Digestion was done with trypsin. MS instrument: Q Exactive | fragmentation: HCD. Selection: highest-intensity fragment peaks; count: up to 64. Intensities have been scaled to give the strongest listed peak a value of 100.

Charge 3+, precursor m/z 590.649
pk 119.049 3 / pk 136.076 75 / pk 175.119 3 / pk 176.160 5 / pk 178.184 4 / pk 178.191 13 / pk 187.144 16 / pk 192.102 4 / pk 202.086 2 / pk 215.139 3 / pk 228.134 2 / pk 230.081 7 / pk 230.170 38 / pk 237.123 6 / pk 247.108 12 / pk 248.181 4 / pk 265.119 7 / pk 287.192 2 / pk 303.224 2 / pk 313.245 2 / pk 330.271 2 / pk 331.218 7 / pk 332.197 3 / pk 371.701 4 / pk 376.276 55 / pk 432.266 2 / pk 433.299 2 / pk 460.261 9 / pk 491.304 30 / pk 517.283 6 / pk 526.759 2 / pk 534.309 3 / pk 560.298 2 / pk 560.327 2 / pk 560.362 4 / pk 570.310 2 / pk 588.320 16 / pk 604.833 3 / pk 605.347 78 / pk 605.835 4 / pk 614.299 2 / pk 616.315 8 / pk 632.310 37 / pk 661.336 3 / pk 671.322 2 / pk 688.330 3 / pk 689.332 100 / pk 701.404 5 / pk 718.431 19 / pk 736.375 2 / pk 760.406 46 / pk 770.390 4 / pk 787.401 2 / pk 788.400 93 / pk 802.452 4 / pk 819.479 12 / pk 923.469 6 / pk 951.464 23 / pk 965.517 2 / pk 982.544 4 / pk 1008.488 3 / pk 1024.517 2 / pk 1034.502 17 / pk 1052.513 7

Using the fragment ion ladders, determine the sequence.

Precursor m/z = 590.649, charge = 3+, neutral mass = 1768.925 Da.

Stepping through the y ions from the C-terminus, beginning from water plus a proton (19.018):
y1 376.276: +357.258 = K(+229.16)
y2 491.304: +115.028 = D
y3 605.347: +114.043 = N
y4 718.431: +113.084 = L/I
y5 819.479: +101.048 = T
y6 982.544: +163.065 = Y
The whole peptide (MH+) lies 787.39 above the last y ion, matching an open gap

b ladder as read from the N-terminus, with a proton (1.007) as the base:
b1 331.218: +330.211 = T with the terminal +229.16
b2 460.261: +129.043 = E
b3 517.283: +57.022 = G
b4 632.310: +115.027 = D
b5 689.332: +57.022 = G
b6 788.400: +99.068 = V
b7 951.464: +163.064 = Y
b8 1052.513: +101.049 = T

The matched peptide is [TMT6plex]-TEGDGVYTLNDK[TMT6plex], calculated mass 1768.925 Da. These steps cannot tell L from I.

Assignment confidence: 99%
Annotation: Imm-Y (136.08), int TL-CO (187.14), int TL (215.14), int LN (228.13), intact tag (230.17), int YT-CO (237.12), int YT-H2O (247.11), int YT (265.12), a1 (303.22), b1 (331.22), y1 (376.28), a2 (432.27), b2 (460.26), y2 (491.30), b3 (517.28), y3-NH3 (588.32), y3 (605.35), b4-H2O (614.30), b4 (632.31), a5 (661.34), b5-H2O (671.32), b5 (689.33), y4-NH3 (701.40), y4 (718.43), a6 (760.41), b6-H2O (770.39), b6 (788.40), y5-NH3 (802.45), y5 (819.48), a7 (923.47), b7 (951.46), y6-NH3 (965.52), y6 (982.54), a8 (1024.52), b8-H2O (1034.50), b8 (1052.51)